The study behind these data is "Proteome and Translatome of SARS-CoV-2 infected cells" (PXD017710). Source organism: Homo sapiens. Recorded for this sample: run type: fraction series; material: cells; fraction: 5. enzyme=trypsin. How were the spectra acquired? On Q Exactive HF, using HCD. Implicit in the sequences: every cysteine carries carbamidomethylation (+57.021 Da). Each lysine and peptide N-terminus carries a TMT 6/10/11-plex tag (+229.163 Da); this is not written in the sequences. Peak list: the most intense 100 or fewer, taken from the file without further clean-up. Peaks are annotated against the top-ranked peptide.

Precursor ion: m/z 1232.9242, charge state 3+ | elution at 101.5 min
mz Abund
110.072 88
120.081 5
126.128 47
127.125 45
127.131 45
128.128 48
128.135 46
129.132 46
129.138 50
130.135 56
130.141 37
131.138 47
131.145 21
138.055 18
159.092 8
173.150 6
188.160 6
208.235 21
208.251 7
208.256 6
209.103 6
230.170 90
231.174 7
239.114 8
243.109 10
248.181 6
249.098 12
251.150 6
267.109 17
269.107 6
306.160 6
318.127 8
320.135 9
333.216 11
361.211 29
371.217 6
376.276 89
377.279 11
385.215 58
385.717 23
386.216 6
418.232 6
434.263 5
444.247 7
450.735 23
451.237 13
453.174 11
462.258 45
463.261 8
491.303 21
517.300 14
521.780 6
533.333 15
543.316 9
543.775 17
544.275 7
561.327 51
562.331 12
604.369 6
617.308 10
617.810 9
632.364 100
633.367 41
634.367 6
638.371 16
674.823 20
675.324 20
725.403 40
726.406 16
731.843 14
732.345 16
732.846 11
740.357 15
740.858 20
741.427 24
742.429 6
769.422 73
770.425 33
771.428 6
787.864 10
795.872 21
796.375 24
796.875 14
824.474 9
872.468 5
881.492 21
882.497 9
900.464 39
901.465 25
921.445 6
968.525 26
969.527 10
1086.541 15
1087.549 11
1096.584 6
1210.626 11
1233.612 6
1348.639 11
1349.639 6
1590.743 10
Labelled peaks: 376.28: y1; 491.30: y2; 638.37: y3; 725.40: y4; 824.47: y5; 881.49: y6; 968.53: y7; 1096.58: y8; 1210.63: y9; 361.21: b1; 462.26: b2; 561.33: b3; 632.36: b4; 769.42: b5; 385.22: b5++; 900.46: b6; 450.74: b6++; 1086.54: b7; 543.78: b7++; 617.31: b8++; 1348.64: b9; 674.82: b9++; 731.84: b10++; 1590.74: b11; 795.87: b11++; 444.25: b2-H2O; 543.32: b3-H2O; 333.22: a1; 434.26: a2; 533.33: a3; 604.37: a4; 741.43: a5; 872.47: a6; 209.10: int AH; 239.11: int HE-CO; 243.11: int NQ; 249.10: int HE-H2O; 251.15: int IH; 267.11: int HE; 269.11: int HM; 318.13: int MW; 453.17: int HEAD; 110.07: imm(H); 120.08: imm(F); 159.09: imm(W); 230.17: tag ion; 126.13: tag reporter; 127.13: tag reporter; 127.13: tag reporter; 128.13: tag reporter; 128.14: tag reporter; 129.13: tag reporter; 129.14: tag reporter; 130.14: tag reporter; 130.14: tag reporter; 131.14: tag reporter; 131.15: tag reporter; 231.17: tag ion isotope; 377.28: y1 isotope; 385.72: b5++ isotope; 386.22: b5++ 2nd isotope; 451.24: b6++ isotope; 463.26: b2 isotope; 544.28: b7++ isotope; 562.33: b3 isotope; 617.81: b8++ isotope; 633.37: b4 isotope; 634.37: b4 2nd isotope; 675.32: b9++ isotope; 726.41: y4 isotope; 732.35: b10++ isotope; 732.85: b10++ 2nd isotope; 742.43: a5 isotope; 770.43: b5 isotope; 771.43: b5 2nd isotope; 796.38: b11++ isotope; 796.88: b11++ 2nd isotope; 882.50: y6 isotope; 901.47: b6 isotope; 969.53: y7 isotope; 1087.55: b7 isotope; 1349.64: b9 isotope
Sequence: MTVAHMWFDNQIHEADTTENQSGVSFDK - confident, 99%
Modifications: only the fixed ones
Explained intensity: 92%
Bond coverage: 20 of 27
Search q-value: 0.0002
Protein: Sodium/potassium-transporting ATPase subunit alpha-1 (ATP1A1, P05023)
Location: 386-413
Taxon: Homo sapiens
Observed mass: 3695.751 Da